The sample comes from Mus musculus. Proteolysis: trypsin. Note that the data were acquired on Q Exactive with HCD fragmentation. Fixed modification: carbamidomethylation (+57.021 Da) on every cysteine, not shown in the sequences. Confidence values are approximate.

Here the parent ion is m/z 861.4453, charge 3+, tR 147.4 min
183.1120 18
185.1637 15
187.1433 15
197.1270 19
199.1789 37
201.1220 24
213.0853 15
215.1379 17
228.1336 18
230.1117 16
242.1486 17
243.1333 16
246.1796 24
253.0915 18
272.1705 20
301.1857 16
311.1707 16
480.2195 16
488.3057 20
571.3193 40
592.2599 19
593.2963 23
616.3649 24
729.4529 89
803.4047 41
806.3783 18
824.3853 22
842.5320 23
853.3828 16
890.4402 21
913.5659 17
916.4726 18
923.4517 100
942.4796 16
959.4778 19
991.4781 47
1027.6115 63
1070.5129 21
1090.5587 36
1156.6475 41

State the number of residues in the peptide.
Residues: 23.

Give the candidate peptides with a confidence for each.
VQHDLSSGVFNNQENAIIQEIVK
Certainty: 99%
Close rivals: n/a

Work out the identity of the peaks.
923.4517 is b9; 729.4529 is y6; 1027.6115 is y9; 1156.6475 is y10; 201.1220 is int(LS); 246.1796 is y2; 616.3649 is y5; 593.2963 is b5; 842.5320 is y7; 824.3853 is b8; 1070.5129 is b10; 488.3057 is y4; 228.1336 is b2; 253.0915 is int(HD); 183.1120 is int(LS-H2O); 806.3783 is b8-H2O; 242.1486 is int(IQ); 215.1379 is int(EI-CO); 913.5659 is y8; 480.2195 is b4; 243.1333 is int(EI)